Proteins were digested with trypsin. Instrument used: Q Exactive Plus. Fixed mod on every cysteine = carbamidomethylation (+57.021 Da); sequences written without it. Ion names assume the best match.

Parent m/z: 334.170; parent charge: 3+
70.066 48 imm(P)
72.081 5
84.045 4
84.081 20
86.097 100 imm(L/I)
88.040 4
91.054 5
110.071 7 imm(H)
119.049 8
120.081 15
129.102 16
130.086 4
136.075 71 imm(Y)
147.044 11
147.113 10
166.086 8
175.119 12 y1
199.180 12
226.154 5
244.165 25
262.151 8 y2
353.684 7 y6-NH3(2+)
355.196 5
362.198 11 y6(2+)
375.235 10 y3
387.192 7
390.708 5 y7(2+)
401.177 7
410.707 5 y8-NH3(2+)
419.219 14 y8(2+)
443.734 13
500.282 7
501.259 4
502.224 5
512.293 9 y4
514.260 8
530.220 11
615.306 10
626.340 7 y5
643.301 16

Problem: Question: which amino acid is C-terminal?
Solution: R, that is, arginine.

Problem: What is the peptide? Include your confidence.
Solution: YGGPNHISR
Probability correct: 99%
Not ruled out: nothing close

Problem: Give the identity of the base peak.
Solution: Identity of m/z 86.097: imm(L/I) - the immonium ion of leucine or isoleucine.